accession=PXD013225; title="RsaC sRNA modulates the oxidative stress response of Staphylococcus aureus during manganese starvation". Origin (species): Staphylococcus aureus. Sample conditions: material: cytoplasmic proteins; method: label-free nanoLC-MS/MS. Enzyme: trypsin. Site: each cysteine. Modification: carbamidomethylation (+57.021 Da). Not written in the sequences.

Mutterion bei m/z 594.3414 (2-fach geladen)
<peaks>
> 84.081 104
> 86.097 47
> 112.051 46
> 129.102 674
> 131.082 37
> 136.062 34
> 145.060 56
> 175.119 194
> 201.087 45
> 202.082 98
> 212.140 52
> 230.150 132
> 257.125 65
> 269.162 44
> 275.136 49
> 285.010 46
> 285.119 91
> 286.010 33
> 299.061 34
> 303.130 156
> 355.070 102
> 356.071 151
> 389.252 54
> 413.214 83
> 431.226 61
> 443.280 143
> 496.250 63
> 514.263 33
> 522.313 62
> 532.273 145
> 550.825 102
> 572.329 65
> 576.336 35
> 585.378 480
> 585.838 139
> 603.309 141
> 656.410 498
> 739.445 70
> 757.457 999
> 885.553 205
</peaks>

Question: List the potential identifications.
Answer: SGGTKTAPVTIR
Estimated confidence: high
Lower-ranked matches: none in contention

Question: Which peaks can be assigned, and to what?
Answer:
y7 757.457
y6 656.410
y5 585.378
y8 885.553
y1 175.119
b4 303.130
b6 532.273
y8 2+ 443.280
b7 603.309
TK internal 230.150
imm. K-NH3 84.081
y11 2+ 550.825
b3 202.082
b4-H2O 285.119
b5-H2O 413.214
y7-H2O 739.445
y10 2+ 522.313
b5 431.226
b2 145.060
y3 389.252
TK-H2O internal 212.140
a4 275.136
imm. L/I 86.097
b6-H2O 514.263

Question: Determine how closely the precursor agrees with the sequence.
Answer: We calculate m/z 594.3408, so the error is +1.1 ppm.

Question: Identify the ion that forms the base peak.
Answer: The peak at m/z 757.457 comes from y7, that is, the last 7 residues (TAPVTIR), charge 1+.

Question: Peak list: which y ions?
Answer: y1, y3, y5, y6, y7, y8, y10 and y11.

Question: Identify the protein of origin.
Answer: Pyruvate dehydrogenase E1 component subunit beta (pdhB, P0A0A3), residues 105 to 116 (shared; other genes: 2).